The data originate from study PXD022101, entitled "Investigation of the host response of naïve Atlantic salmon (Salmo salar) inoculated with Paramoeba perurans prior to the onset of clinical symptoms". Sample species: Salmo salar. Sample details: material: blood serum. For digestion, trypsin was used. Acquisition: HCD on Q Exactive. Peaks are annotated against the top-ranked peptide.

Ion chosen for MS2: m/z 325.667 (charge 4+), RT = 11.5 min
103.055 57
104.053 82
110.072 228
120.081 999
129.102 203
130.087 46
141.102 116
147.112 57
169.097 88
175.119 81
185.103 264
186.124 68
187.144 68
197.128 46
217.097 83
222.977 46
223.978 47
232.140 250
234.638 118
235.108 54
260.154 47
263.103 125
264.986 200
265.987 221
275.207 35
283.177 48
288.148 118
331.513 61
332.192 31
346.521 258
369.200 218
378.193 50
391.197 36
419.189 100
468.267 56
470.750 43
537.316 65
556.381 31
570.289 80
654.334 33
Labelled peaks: y1 +R (175.119); y2 +G (232.140); y3 +H (369.200); y3++ (185.103); y4 +V (468.267); y4++ (234.638); y6 +GE (654.334); y7++ +T (378.193); y8++ +K(cam) (470.750); y9+++ +P (346.521); b2 +FD (263.103); a2 (235.108); int. PK(cam) (283.177); int. PK(cam)TGE (570.289); immonium H (110.072); immonium F (120.081)
Match: FDPK(cam)TGEVHGR (highly likely)
Modifications: carbamidomethylation on K4
Elemental formula: C56H86N18O18
Monoisotopic mass: 1298.6367 Da
Intensity explained: 60%
Cleavages seen: 8 of 10
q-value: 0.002
Protein match: Hemopexin (hpxa, A0A1S3PQV6)
Location: 222-232
Residues the ladder does not order: F1-D2, G6-E7